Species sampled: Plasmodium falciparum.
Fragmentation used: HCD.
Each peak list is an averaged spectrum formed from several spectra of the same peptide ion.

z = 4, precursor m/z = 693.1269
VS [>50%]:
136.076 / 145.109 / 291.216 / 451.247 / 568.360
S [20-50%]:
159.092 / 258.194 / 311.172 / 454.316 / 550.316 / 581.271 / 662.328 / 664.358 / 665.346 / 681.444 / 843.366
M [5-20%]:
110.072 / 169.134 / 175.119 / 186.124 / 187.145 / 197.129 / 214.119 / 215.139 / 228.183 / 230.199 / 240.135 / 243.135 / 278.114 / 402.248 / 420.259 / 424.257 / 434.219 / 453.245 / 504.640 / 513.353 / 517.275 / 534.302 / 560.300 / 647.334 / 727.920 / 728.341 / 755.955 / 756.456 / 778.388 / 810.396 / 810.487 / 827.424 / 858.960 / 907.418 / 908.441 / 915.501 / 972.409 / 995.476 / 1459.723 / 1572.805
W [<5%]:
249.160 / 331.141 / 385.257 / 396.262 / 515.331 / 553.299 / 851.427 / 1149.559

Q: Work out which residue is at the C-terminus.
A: Lysine (K)

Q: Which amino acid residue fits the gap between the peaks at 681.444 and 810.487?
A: Between the peaks lies a gap of 129.043, matching glutamate (E), for which the residue mass is 129.043.

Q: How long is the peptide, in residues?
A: Residue count: 19.

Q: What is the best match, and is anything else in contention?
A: (itraq4)-IPVNIEENFDK(itraq4)ELLYNVC(cam)K(itraq4)
Assignment confidence: near certain
Runners-up: none found

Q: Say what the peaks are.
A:
291.216: y1
451.247: y2
550.316: y3
664.358: y4
827.424: y5
727.920: y9^2
258.194: b1
454.316: b3
568.360: b4
681.444: b5
810.487: b6
858.960: b12^2
915.501: b13^2
434.219: y2-NH3
647.334: y4-NH3
810.396: y5-NH3
230.199: a1
169.134: internal PV-CO
186.124: internal VN-CO
197.129: internal PV
214.119: internal VN
215.139: internal IE-CO
243.135: internal IE
278.114: internal YN
311.172: internal PVN
402.248: internal K(itraq4)E
424.257: internal PVNI
515.331: internal K(itraq4)EL
517.275: internal DK(itraq4)E
553.299: internal PVNIE
136.076: immonium Y
145.109: cleaved tag